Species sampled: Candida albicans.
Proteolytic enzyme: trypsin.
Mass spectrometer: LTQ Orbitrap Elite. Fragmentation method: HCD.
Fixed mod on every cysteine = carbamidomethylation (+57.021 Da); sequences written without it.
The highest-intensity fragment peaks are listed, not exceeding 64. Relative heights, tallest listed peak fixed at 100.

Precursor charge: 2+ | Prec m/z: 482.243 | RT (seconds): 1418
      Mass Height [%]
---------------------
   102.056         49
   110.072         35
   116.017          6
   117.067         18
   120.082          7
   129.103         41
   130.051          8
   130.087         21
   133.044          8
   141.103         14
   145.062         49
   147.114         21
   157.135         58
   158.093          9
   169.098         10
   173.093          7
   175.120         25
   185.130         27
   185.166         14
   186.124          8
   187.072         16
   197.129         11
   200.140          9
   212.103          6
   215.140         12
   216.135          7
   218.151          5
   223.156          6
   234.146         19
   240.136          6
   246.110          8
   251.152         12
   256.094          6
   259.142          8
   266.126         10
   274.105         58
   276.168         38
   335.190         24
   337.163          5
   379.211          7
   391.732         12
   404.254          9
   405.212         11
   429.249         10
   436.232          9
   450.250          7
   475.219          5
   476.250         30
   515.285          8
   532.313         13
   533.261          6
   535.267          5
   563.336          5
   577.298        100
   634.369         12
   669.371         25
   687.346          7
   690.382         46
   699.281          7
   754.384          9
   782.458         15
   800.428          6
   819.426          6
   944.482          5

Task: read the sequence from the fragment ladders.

The precursor ion at m/z 482.243 carries charge 2+, so its neutral mass is 962.471 Da.

For the y series, read from the C-terminus and start from water plus a proton (19.018):
y1 175.120: +156.102 = R
y2 276.168: +101.048 = T
y3 405.212: +129.044 = E
y4 476.250: +71.038 = A
y5 577.298: +101.048 = T
y6 690.382: +113.084 = L/I
y7 819.426: +129.044 = E
Gap between the last y ion and the whole peptide (MH+): 144.05 = a gap that fits G + S (order open)

b series, reading in from the N-terminus, initial value a proton (1.007):
b2 145.062: +144.055 = a gap that fits G + S (order open)
b3 274.105: +129.043 = E

Result: {144.055}ELTAETR, incomplete where a mass is shown. L stands for leucine or isoleucine, which have the same mass.

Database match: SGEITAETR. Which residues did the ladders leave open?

Gap 144.055 -> SG (144.053)
Its calculated mass is 962.467 Da, and the precursor gives 962.471.

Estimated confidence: near certain
Fragment assignments: 102.056 -> imm. E | 117.067 -> a2 | 145.062 -> b2 | 158.093 -> y1-NH3 | 175.120 -> y1 | 246.110 -> a3 | 256.094 -> b3-H2O | 259.142 -> y2-NH3 | 274.105 -> b3 | 276.168 -> y2 | 405.212 -> y3 | 476.250 -> y4 | 577.298 -> y5 | 690.382 -> y6 | 819.426 -> y7